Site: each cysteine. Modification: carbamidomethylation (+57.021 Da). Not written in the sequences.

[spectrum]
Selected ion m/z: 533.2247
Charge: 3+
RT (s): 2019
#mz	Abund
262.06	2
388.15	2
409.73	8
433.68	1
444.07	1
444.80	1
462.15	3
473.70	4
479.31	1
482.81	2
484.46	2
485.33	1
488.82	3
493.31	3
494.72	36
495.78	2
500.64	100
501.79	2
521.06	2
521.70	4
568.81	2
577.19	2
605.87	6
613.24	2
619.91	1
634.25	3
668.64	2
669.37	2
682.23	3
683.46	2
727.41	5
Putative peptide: SGSRPQS[Phospho]PSGDAESR
Confidence: 0.95
Elemental formula: C58H97N22O29P
Monoisotopic mass: 1596.6529 Da
Precursor mass error: -0.4 ppm
Cleavages seen: 7 of 14
Species: Mus musculus
Precursor neutral mass: 1596.652 Da
Order not fixed by the main ion series: S1-G2, S3-R4, P5-Q6, P8-S9, G10-D11, A12-E13, S14-R15
Annotated peaks: y(2) (262.06), b(4) (388.15), y(8)++ (409.73), b(9)-H2O++ (473.70), b(9)++ (482.81), y(9)++ (493.31), p-H3PO4+++ (500.64), b(11)++ (568.81), y(11)++ (605.87), y(6) (634.25), b(13)++ (668.64), b(7)-H3PO4 (682.23), y(13)++ (727.41)

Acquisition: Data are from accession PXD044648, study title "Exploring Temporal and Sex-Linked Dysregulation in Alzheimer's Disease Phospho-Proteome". Source organism: Mus musculus. Experimental condition: material: hippocampus; time: 9 months of age; extract: TiO2-enriched phosphopeptides. Proteolysis: trypsin. MS/MS on LTQ Orbitrap Elite, fragmentation by CID. MS2 resolution: low (0.5 m/z tolerance).